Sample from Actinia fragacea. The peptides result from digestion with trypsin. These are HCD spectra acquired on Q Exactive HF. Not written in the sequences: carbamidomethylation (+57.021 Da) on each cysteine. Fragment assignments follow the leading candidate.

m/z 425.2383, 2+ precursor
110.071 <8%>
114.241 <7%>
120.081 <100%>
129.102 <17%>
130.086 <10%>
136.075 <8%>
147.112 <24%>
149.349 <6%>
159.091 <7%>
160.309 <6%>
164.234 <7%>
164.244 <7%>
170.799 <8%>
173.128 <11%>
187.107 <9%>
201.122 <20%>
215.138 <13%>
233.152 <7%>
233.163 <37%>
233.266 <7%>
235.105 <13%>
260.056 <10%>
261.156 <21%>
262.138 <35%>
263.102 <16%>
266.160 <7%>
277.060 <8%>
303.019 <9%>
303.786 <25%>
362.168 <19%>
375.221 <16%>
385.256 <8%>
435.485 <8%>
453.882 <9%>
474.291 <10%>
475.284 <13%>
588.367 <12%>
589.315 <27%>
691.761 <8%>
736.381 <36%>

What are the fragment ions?
  147.112 y1 +K
  262.138 y2 +D
  375.221 y3 +L
  474.291 y4 +V
  589.315 y5 +D
  736.381 y6 +F
  261.156 b2 +LF
  129.102 y1-H2O
  130.086 y1-NH3
  233.163 a2
  235.105 int. FD-CO
  263.102 int. FD
  362.168 int. FDV
  120.081 imm F

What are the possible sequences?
{"LFDVLDK": "99%"}